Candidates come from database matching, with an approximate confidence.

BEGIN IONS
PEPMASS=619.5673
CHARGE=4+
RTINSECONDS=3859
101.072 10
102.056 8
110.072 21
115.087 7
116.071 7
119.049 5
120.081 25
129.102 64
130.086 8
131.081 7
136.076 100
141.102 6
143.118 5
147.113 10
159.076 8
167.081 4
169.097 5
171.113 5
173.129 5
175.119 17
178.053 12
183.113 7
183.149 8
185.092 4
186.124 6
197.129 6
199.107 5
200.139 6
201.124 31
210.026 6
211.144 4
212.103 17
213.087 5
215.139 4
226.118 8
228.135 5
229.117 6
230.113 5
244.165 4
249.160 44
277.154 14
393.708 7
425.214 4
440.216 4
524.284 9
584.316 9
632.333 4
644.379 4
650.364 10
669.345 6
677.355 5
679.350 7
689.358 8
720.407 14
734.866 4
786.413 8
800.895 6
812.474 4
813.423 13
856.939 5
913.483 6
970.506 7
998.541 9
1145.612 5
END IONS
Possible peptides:
- YLYPNIDKDHAFGKYYSRPK [0.99]
Calculated monoisotopic mass: 2474.2383 Da
Precursor error: +0.7 ppm
Share of listed intensity explained: 60%
Backbone bonds with an ion: 10 of 19
Protein match: Signal transducer and activator of transcription 1-alpha/beta (STAT1, P42224)
Residues: 666-685
Protein's organism: Homo sapiens
Measured neutral mass: 2474.240 Da
Annotation: 110.07 immonium H, 120.08 immonium F, 129.10 y1-18, 130.09 y1-17, 136.08 immonium Y, 147.11 y1, 186.12 internal-GK, 200.14 internal-NI-28, 201.12 internal-ID-28, 212.10 internal-PN, 228.14 internal-NI, 229.12 internal-ID, 244.17 y2, 249.16 a2, 277.15 b2, 440.22 b3, 650.36 y5, 677.36 y11(2+), 679.35 y17(3+), 734.87 y12(2+), 813.42 y6, 998.54 y8, 1145.61 y9

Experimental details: The sample analysed here came from Homo sapiens. Recorded for this sample: material: peripheral blood mononuclear cells; treatment: inflammatory stimulation; extract: cytoplasmic protein fraction; method: Q Exactive, shotgun LC-MS/MS. Protease used: trypsin. Fragmentation = HCD.